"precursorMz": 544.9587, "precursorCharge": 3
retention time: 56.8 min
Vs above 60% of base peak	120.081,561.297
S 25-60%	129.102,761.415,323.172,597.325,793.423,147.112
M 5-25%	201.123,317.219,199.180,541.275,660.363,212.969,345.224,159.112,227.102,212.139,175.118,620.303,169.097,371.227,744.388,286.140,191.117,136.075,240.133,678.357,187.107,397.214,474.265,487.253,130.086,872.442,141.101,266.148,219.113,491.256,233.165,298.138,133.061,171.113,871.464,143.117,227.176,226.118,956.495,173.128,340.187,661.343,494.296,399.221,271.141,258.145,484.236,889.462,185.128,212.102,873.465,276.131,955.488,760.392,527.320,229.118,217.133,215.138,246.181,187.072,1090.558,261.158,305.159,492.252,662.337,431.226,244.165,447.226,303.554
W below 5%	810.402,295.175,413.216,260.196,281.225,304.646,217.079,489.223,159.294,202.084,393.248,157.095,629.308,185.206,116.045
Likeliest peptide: KEPELFQTVSEGLR, probability 0.99
PTMs: none | Molecular formula: C72H117N19O24 | Calculated monoisotopic mass: 1631.8519 Da | Explained intensity: 35% | Protein match: EH domain-containing protein 1 (EHD1, Q5E9R3) | Protein's organism: Bos taurus | Neutral mass: 1631.854 Da | Residues the ladder does not order: K1-E2, P3-E4, G12-L13
Ions assigned: 120.081 is Imm-F, 169.097 is b3-H2O++, 175.118 is y1+, 240.133 is b2-H2O+, 258.145 is b2+, 340.187 is internal-PEL, 345.224 is y3+, 474.265 is y4+, 484.236 is b4+, 487.253 is b8++, 561.297 is y5+, 597.325 is b5+, 660.363 is y6+, 744.388 is b6+, 761.415 is y7+, 871.464 is y8-H2O+, 872.442 is b7+, 889.462 is y8+, 955.488 is b8-H2O+

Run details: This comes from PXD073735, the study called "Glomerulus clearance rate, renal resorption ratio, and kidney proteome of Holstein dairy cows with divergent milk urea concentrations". Derived from Bos taurus. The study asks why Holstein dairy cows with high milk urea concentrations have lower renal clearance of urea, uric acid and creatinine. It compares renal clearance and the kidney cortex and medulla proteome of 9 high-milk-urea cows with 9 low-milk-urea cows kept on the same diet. The protease used was trypsin. Data acquired on Q Exactive HF.